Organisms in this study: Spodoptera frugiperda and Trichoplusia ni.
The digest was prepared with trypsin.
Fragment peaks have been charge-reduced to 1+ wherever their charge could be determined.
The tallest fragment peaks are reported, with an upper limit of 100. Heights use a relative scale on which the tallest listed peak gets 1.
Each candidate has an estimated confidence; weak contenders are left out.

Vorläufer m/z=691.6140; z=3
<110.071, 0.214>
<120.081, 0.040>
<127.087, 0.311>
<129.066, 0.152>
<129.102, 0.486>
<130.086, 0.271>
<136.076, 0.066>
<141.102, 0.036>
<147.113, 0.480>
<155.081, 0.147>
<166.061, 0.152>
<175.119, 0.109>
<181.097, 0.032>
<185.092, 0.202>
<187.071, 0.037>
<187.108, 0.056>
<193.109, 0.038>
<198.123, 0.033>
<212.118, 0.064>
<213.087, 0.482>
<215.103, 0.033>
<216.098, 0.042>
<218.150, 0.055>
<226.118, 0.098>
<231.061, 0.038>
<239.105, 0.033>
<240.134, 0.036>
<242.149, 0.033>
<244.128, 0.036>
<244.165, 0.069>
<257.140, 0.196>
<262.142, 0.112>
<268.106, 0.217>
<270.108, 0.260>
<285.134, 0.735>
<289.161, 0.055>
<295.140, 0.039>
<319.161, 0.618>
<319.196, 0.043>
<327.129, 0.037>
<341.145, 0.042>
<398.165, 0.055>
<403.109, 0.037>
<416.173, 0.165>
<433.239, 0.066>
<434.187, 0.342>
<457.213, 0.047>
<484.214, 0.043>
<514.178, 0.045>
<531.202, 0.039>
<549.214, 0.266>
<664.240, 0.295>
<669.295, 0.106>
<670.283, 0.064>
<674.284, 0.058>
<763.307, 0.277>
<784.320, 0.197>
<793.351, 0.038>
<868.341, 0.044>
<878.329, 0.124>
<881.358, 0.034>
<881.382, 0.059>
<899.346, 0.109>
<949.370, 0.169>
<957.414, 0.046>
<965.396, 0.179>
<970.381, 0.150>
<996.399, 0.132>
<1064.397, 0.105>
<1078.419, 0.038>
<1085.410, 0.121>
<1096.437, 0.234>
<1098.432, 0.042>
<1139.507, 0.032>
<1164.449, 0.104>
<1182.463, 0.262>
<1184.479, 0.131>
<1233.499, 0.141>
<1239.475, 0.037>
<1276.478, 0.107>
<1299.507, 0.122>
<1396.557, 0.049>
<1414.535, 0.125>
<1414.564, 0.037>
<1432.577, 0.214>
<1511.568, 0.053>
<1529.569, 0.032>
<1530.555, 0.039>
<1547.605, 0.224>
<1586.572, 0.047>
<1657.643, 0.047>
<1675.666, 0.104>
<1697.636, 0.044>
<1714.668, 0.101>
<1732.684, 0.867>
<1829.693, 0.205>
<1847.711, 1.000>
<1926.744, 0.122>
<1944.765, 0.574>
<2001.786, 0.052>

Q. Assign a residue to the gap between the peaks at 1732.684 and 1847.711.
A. The observed gap, 115.027, agrees with the residue mass of aspartate (D), 115.027.

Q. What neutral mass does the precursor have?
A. From (m/z − 1.00728) × 3 we get 2071.820 Da.

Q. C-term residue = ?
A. Residue: lysine (K).

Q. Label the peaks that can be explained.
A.
ion	m/z
int. GP-28	127.087
b_2	129.066
y_1-18	129.102
y_1-17	130.086
y_1	147.113
int. GP	155.081
int. PD-28	185.092
int. DA	187.071
int. DV-28	187.108
a_3	198.123
int. PD	213.087
int. DV	215.103
b_3	226.118
int. DD	231.061
y_2-18	244.128
y_2	262.142
int. GPD	270.108
y_3	319.161
int. GPDG	327.129
b_4	341.145
b_5	398.165
int. DDDG	403.109
y_4-18	416.173
y_4	434.187
int. GQDR	457.213
int. DRPD	484.214
int. PDDAD	514.178
y_5-18	531.202
y_5	549.214
y_6	664.240
int. PDGQDR	669.295
y_7	763.307
y_8	878.329
y_9	949.370
y_10	1064.397
y_12	1276.478
y_13-18	1414.564
y_13	1432.577
y_14	1547.605
y_15-18	1657.643
y_15	1675.666
y_16-18	1714.668
y_16	1732.684
y_17-18	1829.693
y_17	1847.711
y_18	1944.765
y_19	2001.786

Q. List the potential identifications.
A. AGPDGQDRPDDADVDDDGDK (almost certain)

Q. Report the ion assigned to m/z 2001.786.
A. It is y_19 at m/z 2001.786: the last 19 residues (GPDGQDRPDDADVDDDGDK), charge 1+.

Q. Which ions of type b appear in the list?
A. b2, b3, b4 and b5.

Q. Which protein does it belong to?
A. Protein HID1 isoform X1 (LOC118269050, A0A9R0E5R6, Spodoptera frugiperda), residues 912 to 931 (other genes whose proteins hold it: 1).

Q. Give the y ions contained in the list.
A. y1, y2, y3, y4, y5, y6, y7, y8, y9, y10, y12, y13, y14, y15, y16, y17, y18 and y19.